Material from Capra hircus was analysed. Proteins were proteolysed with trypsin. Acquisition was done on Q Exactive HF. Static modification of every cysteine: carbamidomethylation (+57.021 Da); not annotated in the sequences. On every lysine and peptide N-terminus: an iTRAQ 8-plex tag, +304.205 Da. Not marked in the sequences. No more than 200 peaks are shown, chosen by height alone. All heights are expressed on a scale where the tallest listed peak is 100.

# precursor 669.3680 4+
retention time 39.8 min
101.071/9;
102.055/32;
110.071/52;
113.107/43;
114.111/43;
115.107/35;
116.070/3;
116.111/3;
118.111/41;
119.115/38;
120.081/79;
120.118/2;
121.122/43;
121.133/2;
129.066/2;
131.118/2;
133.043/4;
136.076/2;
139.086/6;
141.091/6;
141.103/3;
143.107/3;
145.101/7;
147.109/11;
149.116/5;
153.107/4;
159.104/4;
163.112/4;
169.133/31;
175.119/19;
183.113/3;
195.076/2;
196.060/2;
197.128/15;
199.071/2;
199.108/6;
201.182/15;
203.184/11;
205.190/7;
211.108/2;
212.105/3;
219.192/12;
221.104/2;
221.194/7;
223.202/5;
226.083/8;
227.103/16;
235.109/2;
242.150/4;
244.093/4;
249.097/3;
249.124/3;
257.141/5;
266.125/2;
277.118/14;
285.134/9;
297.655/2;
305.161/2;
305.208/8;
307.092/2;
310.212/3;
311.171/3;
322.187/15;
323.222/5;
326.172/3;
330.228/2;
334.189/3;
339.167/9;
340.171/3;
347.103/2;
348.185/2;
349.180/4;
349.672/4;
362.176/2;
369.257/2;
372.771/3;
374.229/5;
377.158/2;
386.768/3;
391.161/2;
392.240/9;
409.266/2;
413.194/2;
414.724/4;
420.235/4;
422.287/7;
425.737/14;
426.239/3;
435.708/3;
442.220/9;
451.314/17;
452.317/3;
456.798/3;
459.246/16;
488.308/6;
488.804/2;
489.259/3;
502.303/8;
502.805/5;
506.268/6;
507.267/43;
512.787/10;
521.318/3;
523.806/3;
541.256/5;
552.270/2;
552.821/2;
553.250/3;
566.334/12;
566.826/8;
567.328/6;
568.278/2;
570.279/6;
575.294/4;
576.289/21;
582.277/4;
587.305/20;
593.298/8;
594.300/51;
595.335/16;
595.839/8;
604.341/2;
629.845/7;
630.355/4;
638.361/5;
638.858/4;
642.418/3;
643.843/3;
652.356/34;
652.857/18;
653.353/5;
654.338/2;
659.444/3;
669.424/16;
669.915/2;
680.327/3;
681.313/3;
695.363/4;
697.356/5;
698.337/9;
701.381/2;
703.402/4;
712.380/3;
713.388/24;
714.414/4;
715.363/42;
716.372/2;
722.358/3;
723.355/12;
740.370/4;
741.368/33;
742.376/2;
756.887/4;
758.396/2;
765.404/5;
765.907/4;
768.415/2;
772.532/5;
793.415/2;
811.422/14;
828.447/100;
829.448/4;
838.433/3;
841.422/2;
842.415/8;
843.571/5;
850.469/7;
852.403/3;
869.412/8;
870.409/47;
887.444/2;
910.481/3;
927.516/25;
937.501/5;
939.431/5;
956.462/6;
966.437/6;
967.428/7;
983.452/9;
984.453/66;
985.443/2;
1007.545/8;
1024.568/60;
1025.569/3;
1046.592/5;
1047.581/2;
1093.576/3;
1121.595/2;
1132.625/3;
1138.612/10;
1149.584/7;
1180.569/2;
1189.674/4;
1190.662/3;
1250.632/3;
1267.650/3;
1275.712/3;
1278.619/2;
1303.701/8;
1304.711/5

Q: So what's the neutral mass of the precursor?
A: Computed: 2673.443 Da. Method: (m/z − 1.00728) × 4.

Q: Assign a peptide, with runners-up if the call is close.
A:
1. RVVIACEGNPEVPVHFDK - near certain, 99%

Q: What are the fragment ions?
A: 102.055: imm E | 110.071: imm H | 113.107: reporter ion | 114.111: reporter ion | 115.107: reporter ion | 116.111: reporter ion | 118.111: reporter ion | 119.115: reporter ion | 120.118: reporter ion | 121.122: reporter ion | 133.043: imm C(cam) | 330.228: b3++ | 386.768: b4++ | 422.287: b5++ | 425.737: y4++ | 426.239: y4++ isotope | 451.314: y1 | 452.317: y1 isotope | 502.303: b6++ | 502.805: b6++ isotope | 523.806: y6++ | 566.826: b7++ | 567.328: b7++ isotope | 595.335: b8++ | 595.839: b8++ isotope | 642.418: b3-NH3 | 643.843: b9-NH3++ | 652.356: b9++ | 652.857: b9++ isotope | 653.353: b9++ 2nd isotope | 659.444: b3 | 756.887: b11-NH3++ | 765.404: b11++ | 765.907: b11++ isotope | 772.532: b4 | 843.571: b5 | 850.469: y4 | 1046.592: y6 | 1189.674: b8 | 1275.712: a9 | 1303.701: b9 | 1304.711: b9 isotope
Likely interfering peptide: SDSFENPVLQQHFR (3+, m/z 670.01): 175.119: y1 | 322.187: y2 | 459.246: y3 | 507.267: b2 | 587.305: y4 | 594.300: b3 | 715.363: y5 | 741.368: b4 | 828.447: y6 | 870.409: b5 | 927.516: y7 | 984.453: b6 | 1024.568: y8 | 1138.612: y9 | 1180.569: b8 | 1267.650: y10